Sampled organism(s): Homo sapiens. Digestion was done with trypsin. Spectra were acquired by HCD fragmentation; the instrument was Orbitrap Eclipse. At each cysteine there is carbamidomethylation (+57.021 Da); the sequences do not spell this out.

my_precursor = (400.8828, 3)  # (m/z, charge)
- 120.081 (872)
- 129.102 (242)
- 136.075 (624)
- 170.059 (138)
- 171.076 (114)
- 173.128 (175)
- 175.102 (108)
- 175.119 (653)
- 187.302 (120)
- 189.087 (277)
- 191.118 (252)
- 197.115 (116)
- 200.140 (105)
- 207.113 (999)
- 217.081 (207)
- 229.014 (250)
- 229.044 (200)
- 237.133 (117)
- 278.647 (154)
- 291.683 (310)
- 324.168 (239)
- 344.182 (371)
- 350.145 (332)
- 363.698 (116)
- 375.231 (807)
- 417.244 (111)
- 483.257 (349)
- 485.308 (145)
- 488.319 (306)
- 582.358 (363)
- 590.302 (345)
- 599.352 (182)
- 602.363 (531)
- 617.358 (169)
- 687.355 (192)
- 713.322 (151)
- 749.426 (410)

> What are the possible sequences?
VHSPYEISIR
Confidence: very high

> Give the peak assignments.
* 136.075 = immonium Y
* 175.119 = y1+
* 237.133 = b2+
* 324.168 = b3+
* 375.231 = y3+
* 488.319 = y4+
* 599.352 = y5-H2O+
* 617.358 = y5+
* 713.322 = b6+

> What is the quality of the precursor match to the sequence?
Using the theoretical m/z of 400.8839, one obtains an error of -2.7 ppm.

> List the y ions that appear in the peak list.
y1, y3, y4 and y5.